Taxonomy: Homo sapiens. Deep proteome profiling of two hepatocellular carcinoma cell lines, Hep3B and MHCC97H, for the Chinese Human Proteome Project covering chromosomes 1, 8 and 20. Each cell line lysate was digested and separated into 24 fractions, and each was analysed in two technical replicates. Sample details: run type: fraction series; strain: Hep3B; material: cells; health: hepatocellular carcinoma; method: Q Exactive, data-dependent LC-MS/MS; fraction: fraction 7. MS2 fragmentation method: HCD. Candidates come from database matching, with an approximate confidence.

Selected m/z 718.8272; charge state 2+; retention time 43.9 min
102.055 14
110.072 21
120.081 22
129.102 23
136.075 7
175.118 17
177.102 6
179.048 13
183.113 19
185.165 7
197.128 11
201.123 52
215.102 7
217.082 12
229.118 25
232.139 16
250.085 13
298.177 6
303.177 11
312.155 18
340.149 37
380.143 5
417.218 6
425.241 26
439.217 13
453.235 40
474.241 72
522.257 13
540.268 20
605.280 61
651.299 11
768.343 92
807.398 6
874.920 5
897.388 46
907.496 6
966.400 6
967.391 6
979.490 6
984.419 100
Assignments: {"175.118": "y1", "232.139": "y2", "303.177": "y3", "417.218": "y4", "474.241": "y5", "605.280": "y6", "768.343": "y7", "897.388": "y8", "984.419": "y9", "340.149": "b3", "453.235": "b4", "540.268": "b5", "966.400": "y9-H2O", "967.391": "y9-NH3", "522.257": "b5-H2O", "651.299": "b6-H2O", "312.155": "a3", "425.241": "a4", "183.113": "LS-H2O internal", "201.123": "LS internal", "217.082": "SE internal", "229.118": "DL internal", "380.143": "SEY internal", "102.055": "immonium E", "136.075": "immonium Y"}
Suggested sequence: [Gln->pyro-Glu]-QDLLSEYMGNAGR
Conf.: 99%
Monoisotopic mass: 1435.6402 Da
Species: Homo sapiens
Precursor neutral mass: 1435.640 Da
Order not fixed by the main ion series: Q1-L3